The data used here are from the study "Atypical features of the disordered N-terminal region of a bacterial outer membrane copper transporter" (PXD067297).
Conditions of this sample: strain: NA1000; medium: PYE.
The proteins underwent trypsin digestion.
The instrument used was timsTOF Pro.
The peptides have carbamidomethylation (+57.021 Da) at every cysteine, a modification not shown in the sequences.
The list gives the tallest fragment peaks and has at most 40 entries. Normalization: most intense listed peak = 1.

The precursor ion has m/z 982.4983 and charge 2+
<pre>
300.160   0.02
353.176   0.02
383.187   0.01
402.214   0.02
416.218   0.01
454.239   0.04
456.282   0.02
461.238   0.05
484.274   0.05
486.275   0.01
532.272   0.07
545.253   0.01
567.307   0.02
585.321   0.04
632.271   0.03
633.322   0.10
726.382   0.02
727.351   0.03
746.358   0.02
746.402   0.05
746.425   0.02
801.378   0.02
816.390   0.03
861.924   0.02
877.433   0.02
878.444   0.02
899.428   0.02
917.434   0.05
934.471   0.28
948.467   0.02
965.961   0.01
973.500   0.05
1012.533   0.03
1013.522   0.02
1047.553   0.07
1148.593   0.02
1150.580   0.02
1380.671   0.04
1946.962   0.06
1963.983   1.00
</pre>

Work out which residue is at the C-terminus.
K (lysine).

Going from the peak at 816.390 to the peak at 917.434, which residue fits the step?
The observed gap, 101.044, agrees with the residue mass of threonine (T), 101.048.

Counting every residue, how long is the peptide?
The peptide has 19 residues.

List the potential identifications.
1. ALGLETCATLGMLTADQAK (prob. 0.99)

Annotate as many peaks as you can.
456.28 a5
461.24 y4
484.27 b5
532.27 y5
567.31 b6-H2O
585.32 b6
633.32 y6
727.35 b7-H2O
746.40 y7
816.39 b8
861.92 y16++
877.43 y8
899.43 b9-H2O
917.43 b9
934.47 y9
973.50 precursor-H2O++
1012.53 b10-H2O
1047.55 y10
1148.59 y11
1963.98 precursor

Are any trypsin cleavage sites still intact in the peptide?
No site was missed.

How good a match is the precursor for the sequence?
The theoretical value, m/z 982.4950, yields a relative error of +3.4 ppm.